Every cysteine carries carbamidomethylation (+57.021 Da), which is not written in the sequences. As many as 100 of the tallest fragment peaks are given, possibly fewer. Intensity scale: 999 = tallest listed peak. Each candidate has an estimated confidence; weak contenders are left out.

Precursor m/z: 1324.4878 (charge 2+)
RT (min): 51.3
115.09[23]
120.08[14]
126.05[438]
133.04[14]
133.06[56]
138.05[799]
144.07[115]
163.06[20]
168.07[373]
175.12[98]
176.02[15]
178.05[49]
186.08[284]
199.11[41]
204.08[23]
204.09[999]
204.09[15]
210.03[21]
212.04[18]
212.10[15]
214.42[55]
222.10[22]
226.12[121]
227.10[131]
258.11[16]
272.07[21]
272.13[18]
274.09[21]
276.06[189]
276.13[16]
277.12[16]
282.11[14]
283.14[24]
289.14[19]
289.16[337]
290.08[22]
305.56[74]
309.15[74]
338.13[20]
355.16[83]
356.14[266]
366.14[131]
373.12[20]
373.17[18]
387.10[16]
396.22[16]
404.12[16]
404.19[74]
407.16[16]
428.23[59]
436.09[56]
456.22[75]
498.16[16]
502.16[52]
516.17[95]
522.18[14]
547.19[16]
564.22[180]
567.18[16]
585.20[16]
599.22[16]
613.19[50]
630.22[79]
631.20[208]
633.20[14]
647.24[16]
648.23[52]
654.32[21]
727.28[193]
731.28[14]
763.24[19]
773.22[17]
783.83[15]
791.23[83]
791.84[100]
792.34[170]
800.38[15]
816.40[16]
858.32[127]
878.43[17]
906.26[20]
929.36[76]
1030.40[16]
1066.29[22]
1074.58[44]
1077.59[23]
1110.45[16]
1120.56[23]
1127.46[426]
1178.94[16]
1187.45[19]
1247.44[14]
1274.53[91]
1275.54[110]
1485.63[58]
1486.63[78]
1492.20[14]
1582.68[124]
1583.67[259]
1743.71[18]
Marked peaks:
m/z 120.08: immonium F
m/z 133.04: immonium C(cam)
m/z 175.12: y_1+
m/z 272.13: y_2-NH3+
m/z 276.06: b_2+
m/z 289.16: y_2+
m/z 309.15: internal PPN
m/z 338.13: internal PQ(deam)E-H2O
m/z 356.14: internal PQ(deam)E
m/z 373.12: b_3+
m/z 404.19: y_3+
m/z 436.09: internal CDC
m/z 456.22: internal PPNF
m/z 502.16: b_4+
m/z 516.17: internal CPQ(deam)E
m/z 547.19: y_4-NH3+
m/z 564.22: y_4+
m/z 613.19: b_5-H2O+
m/z 631.20: b_5+
m/z 654.32: internal PPNFPT
m/z 727.28: y_5+
m/z 763.24: a_6+
m/z 773.22: b_6-H2O+
m/z 791.23: b_6+
m/z 791.84: y_13++
m/z 792.34: y_13++ iso1
m/z 858.32: y_6+
m/z 906.26: b_7+
m/z 929.36: y_7+
m/z 1030.40: y_8+
m/z 1066.29: b_8+
m/z 1127.46: y_9+
m/z 1274.53: y_10+
m/z 1275.54: y_10+ iso1
m/z 1485.63: y_12+
m/z 1486.63: y_12+ iso1
m/z 1582.68: y_13+
Possible peptides: {"DCPQ(deam)ECDCPPNFPTAMYCDNR": "99%"}
Explained intensity: 42%
Bond coverage: 18 of 20
Source protein: Fibromodulin (Fmod, P50608)
Protein positions: 75-95
Taxon: Mus musculus
Order not shown by the fragments: D1-C2, P10-N11

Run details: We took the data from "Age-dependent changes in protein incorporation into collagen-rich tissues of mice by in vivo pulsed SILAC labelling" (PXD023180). Organism: Mus musculus. Sample conditions: treatment: pulsed SILAC heavy lysine diet. The sample was digested using trypsin. The spectra were recorded with HCD fragmentation.